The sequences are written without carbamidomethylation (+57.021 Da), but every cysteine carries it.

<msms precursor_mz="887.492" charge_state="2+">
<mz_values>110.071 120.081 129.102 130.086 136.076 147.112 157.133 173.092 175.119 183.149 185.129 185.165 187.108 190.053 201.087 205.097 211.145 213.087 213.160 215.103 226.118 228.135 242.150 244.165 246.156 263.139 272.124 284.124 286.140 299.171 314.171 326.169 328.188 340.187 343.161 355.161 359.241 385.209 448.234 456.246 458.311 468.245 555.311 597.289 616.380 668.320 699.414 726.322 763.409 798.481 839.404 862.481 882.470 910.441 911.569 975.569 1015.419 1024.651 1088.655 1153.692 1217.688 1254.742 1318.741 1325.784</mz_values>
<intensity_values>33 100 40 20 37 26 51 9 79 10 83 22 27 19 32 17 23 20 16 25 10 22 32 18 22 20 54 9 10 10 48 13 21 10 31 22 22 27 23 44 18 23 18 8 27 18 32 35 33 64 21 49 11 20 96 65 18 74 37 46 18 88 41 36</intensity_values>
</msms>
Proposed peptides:
1) LAEAATEILVM(+15.99)SAVLAR: 99%
PTMs: oxidation on M11
Calculated mass: 1772.9706 Da
Intensity explained: 59%
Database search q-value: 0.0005
Measured neutral mass: 1772.969 Da
Identified fragments: 911.569: y9-CH4SO; 1254.742: y12-CH4SO; 185.129: b2; 175.119: y1; 1024.651: y10-CH4SO; 975.569: y9; 798.481: y8-CH4SO; 272.124: internal-AEA; 157.133: a2; 862.481: y8; 314.171: b3; 1153.692: y11-CH4SO; 456.246: b5; 1318.741: y12; 1088.655: y10; 1325.784: y13-CH4SO; 763.409: y7; 699.414: y7-CH4SO; 343.161: internal-AEAA; 385.209: b4; 616.380: y6; 359.241: y3; 246.156: y2; 1217.688: y11; 668.320: b7-H2O; 458.311: y4

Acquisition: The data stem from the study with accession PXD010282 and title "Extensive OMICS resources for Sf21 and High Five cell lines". The study's record names Spodoptera frugiperda and Trichoplusia ni. Sample details: strain: Sf21; material: cells; extract: tryptic peptides, high pH reversed-phase prefractionated; method: MaxQuant Andromeda peak list, HCD FTMS. Peptides were generated by digestion with trypsin. These are deconvoluted peaks, so an ion of higher charge, the precursor included, can appear at its 1+ m/z.